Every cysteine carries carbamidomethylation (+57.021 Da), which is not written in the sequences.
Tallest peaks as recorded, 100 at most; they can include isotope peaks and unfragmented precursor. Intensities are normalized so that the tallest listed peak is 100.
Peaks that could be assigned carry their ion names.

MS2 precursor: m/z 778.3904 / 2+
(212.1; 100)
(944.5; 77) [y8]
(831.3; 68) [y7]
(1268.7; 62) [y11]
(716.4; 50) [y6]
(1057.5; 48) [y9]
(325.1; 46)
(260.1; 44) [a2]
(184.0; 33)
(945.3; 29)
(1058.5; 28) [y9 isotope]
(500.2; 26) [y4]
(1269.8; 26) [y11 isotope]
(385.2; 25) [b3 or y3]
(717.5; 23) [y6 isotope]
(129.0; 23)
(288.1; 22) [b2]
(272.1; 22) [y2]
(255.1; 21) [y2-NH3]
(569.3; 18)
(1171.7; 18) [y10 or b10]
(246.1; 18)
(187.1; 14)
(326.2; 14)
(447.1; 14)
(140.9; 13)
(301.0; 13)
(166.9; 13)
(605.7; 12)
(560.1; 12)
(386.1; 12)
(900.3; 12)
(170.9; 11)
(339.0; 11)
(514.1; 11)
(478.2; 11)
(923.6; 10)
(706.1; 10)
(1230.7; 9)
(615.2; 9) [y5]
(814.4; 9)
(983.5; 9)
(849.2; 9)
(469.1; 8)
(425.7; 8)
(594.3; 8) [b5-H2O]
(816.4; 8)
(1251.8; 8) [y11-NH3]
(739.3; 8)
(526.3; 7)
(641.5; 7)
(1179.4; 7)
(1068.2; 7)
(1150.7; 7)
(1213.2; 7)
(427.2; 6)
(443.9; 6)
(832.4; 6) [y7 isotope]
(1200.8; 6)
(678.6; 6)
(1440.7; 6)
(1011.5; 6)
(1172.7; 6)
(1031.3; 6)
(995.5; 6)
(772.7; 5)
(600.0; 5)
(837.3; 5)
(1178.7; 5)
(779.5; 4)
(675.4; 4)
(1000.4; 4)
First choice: TWPNIIDTDDLPR (99%)
Modifications: none; Chemical formula: C69H106N18O23; Monoisotopic mass: 1554.7678 Da; Share of listed intensity explained: 47%; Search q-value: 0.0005; Protein: Disco-interacting protein 2 homolog B-A (dip2ba, Q6NVJ5); Protein positions: 1128-1140; Taxon: Danio rerio; Observed mass: 1554.766 Da

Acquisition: Species of origin: Danio rerio. Digest: trypsin. MS instrument: LTQ Orbitrap | fragmentation: HCD. Expect fragment mass errors of up to 0.5 m/z.